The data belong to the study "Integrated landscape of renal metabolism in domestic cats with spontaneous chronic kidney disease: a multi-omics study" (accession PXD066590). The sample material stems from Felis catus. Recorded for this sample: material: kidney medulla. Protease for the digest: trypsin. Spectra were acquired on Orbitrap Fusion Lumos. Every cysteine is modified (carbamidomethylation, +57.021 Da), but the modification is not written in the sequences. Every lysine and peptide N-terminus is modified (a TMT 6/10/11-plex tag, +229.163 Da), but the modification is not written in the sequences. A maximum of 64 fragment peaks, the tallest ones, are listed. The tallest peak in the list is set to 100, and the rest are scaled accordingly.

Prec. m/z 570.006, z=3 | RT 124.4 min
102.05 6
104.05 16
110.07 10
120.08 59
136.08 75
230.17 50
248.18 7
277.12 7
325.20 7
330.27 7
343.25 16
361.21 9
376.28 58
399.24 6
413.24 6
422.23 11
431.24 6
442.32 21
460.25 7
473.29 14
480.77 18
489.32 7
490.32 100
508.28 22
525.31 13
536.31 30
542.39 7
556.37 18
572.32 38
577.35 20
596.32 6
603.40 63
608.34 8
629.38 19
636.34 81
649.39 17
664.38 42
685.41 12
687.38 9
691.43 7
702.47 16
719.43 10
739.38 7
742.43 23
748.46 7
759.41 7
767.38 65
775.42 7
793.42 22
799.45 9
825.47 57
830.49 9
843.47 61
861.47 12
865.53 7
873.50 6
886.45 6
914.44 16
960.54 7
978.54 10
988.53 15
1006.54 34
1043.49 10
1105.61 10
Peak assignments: y1+ (376.28), y2+ (490.32), y3+ (603.40), y4+ (702.47), y5+ (865.53), b1+ (343.25), b4+ (572.32), b5+ (685.41), b6+ (742.43), b7+ (843.47), b8+ (1006.54), b9+ (1105.61), y2-NH3+ (473.29), b7-H2O+ (825.47), b8-H2O+ (988.53), a8+ (978.54), immonium Y (136.08), whole tag (230.17)
Ranking:
  LGGDLGTYVINK: 0.99
Modified residues: only the fixed ones | Theoretical neutral mass: 1706.9973 Da | Explained intensity: 48% | Bond coverage: 9 of 11 | Protein match: Tight junction protein 2 (TJP2, A0ABI7ZKL8) | Order taken from the database: G2-D4